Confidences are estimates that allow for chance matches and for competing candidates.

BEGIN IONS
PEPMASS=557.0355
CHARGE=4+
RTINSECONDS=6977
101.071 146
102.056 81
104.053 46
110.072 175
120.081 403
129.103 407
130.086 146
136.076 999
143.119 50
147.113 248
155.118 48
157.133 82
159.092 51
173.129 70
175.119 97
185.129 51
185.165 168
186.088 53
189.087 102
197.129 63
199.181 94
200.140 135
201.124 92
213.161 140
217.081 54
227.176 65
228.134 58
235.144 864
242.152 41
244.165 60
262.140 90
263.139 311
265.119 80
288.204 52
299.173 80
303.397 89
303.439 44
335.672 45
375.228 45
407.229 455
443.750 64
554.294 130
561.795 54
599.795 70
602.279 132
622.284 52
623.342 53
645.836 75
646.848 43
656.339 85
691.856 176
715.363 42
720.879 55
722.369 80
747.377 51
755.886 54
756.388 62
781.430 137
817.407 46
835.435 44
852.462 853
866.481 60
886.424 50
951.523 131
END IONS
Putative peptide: SEKEQLQALNDRFAGYIDK 99%
Mass error: +0.2 ppm; Explained intensity: 39%; Backbone bonds with an ion: 9 of 18; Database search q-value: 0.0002; From protein: Neurofilament heavy polypeptide (NEFH, P12036); Species: Homo sapiens; Neutral mass: 2224.113 Da; Residues the ladder does not order: S1-E2, K3-Q5, N10-Y16
Assigned peaks: 101.071 immonium Q | 102.056 immonium E | 120.081 immonium F | 129.103 y1-H2O | 130.086 y1-NH3 | 136.076 immonium Y | 147.113 y1 | 189.087 a2 | 217.081 b2 | 262.140 y2 | 299.173 ALN internal | 375.228 y3 | 599.795 y10++ | 602.279 b5 | 656.339 y11++ | 691.856 y12++ | 715.363 b6 | 747.377 y13-NH3++ | 755.886 y13++ | 756.388 y13++ isotope
Another precursor seems to contribute: YVANLFPYK, charge 2, m/z 557.80; its peaks: 263.139 b2 | 407.229 y3 | 554.294 y4 | 781.430 y6 | 852.462 y7

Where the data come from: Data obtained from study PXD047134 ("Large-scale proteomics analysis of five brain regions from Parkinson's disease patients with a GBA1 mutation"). The biological source of the sample is Homo sapiens. Proteolytic enzyme: trypsin. Mass spectrometer: Q Exactive HF. Fragmentation method: HCD.